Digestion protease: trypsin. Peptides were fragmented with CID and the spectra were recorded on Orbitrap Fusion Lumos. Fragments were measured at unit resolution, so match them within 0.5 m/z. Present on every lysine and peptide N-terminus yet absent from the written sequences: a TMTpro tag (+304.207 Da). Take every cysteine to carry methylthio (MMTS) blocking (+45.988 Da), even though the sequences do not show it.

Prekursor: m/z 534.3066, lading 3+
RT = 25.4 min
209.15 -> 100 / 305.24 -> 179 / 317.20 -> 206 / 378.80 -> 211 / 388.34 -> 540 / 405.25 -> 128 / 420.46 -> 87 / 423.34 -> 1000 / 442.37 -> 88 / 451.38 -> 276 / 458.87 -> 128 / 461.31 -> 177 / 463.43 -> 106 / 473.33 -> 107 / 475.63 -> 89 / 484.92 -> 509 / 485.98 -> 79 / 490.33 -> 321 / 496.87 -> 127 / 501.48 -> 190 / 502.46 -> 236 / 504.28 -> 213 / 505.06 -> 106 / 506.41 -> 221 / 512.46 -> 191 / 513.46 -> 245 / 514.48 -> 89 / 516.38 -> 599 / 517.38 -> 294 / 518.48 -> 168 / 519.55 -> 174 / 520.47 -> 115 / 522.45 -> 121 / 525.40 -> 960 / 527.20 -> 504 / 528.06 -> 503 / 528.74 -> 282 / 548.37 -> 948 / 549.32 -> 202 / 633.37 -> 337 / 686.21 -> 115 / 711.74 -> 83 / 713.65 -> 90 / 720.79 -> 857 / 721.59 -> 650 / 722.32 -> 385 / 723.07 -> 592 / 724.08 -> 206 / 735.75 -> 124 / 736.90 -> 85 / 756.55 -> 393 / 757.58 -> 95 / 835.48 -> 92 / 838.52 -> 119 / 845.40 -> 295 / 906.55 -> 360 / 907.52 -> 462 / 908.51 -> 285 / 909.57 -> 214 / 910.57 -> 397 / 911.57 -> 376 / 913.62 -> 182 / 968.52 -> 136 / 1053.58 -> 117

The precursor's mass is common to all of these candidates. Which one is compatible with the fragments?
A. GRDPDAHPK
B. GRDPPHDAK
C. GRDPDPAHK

GRDPDAHPK, candidate A. Ion matches (b and y): 14 for A, 7 for B and 10 for C.

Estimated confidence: 98%
Fragment assignments: {"451.38": "y(1)", "548.37": "y(2)", "756.55": "y(4)", "378.80": "y(4) 2+", "968.52": "y(6)", "484.92": "y(6) 2+", "633.37": "b(3)", "317.20": "b(3) 2+", "845.40": "b(5)", "423.34": "b(5) 2+", "458.87": "b(6) 2+", "1053.58": "b(7)", "527.20": "b(7) 2+", "490.33": "a(2)", "549.32": "y(2) 13C", "757.58": "y(4) 13C"}